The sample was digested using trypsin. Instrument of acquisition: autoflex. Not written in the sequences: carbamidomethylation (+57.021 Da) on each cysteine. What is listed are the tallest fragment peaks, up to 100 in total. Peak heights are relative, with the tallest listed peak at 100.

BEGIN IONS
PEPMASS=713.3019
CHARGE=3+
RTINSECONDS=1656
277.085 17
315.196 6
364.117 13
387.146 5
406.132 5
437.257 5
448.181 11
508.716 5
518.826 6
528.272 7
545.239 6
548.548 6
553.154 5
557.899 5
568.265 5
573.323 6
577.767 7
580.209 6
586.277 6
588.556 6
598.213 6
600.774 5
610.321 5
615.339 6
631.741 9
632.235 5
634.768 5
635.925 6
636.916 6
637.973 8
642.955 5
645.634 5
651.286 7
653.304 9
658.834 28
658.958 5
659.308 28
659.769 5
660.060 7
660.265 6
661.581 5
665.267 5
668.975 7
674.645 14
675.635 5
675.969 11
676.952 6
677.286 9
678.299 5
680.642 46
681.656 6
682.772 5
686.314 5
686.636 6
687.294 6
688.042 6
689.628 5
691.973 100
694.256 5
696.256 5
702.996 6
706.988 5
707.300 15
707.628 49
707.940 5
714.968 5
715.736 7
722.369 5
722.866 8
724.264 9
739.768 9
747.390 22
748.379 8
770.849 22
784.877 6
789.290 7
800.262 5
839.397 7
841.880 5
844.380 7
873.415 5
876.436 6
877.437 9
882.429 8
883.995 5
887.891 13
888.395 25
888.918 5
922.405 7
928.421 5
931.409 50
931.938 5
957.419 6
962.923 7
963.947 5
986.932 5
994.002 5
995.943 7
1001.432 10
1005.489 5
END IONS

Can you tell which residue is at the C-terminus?
K, that is, lysine.

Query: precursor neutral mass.
2136.884 Da, which is the difference m/z − 1.00728 multiplied by 3.

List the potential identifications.
M[+15.9949]ESSFGS[+79.9663]PSKQESSESLPK (0.98)

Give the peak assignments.
277.085 b2, 364.117 b3, 573.323 y5, 580.209 b5-H2O, 598.213 b5, 610.321 y11²⁺, 631.741 b11²⁺, 658.834 y12²⁺, 680.642 parent-H3PO4³⁺, 691.973 parent-CH4SO³⁺, 696.256 b12²⁺, 707.300 parent-H2O³⁺, 707.628 parent-NH3³⁺, 724.264 b7-H3PO4, 739.768 b13²⁺, 747.390 y7, 770.849 y14²⁺, 844.380 y15²⁺, 876.436 y8, 882.429 y17-H3PO4²⁺, 887.891 y16²⁺, 888.395 y16²⁺ M+1, 922.405 y17-H2O²⁺, 931.409 y17²⁺, 986.932 y18-H2O²⁺, 995.943 y18²⁺

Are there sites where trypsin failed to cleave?
1 missed: after K10.

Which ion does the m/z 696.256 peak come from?
m/z 696.256 corresponds to b12²⁺, i.e. the first 12 residues (MESSFGSPSKQE), charge 2+.

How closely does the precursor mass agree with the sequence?
Theoretical m/z = 713.3047, thus error = -3.9 ppm.

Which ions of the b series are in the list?
b2, b3, b5, b11, b12 and b13.